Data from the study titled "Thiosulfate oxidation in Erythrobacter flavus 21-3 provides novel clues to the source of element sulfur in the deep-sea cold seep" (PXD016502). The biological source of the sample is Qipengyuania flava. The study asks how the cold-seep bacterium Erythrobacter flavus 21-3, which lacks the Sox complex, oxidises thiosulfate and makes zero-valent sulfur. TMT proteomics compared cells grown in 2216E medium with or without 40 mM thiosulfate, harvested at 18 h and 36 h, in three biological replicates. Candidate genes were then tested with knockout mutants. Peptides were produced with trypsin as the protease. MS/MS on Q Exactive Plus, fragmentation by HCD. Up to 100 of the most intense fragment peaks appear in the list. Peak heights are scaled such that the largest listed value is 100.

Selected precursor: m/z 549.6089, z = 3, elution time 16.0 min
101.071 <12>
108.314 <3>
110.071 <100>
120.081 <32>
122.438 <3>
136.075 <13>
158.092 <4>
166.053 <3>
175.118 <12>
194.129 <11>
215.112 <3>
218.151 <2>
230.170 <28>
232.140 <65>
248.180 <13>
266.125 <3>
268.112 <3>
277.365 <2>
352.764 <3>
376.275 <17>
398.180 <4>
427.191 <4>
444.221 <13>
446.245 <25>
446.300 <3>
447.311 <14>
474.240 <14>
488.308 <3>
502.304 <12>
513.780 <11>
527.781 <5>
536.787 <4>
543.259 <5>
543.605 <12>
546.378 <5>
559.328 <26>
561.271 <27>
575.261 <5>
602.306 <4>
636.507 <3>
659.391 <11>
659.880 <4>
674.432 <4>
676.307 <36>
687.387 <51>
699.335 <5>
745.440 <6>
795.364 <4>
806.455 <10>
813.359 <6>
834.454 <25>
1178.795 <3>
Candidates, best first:
#1 (tmt)-SEIQFHTMPDGR [almost certain]
Modified residues: a TMT 6/10/11-plex tag on the N-terminus; Formula: C68[13C]4H112N19[15N]O22S; Calculated mass: 1645.8085 Da; Error: -2.2 ppm; Intensity explained: 73%; Bonds covered: 9 of 11; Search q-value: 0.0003; Precursor neutral mass: 1645.805 Da; Order not fixed by the main ion series: S1-E2, P9-D10
Assigned peaks:
101.071  imm Q
110.071  imm H
120.081  imm F
158.092  y1-NH3
175.118  y1
215.112  y2-NH3
230.170  tag ion
232.140  y2
398.180  y7-H2O²⁺
427.191  y4-NH3
444.221  y4
446.245  b2
527.781  b7-H2O²⁺
536.787  b7²⁺
543.605  prec-H2O³⁺
559.328  b3
575.261  y5
602.306  b8²⁺
659.391  a4
676.307  y6
687.387  b4
699.335  b10-H2O²⁺
795.364  y7-H2O
806.455  a5
813.359  y7
834.454  b5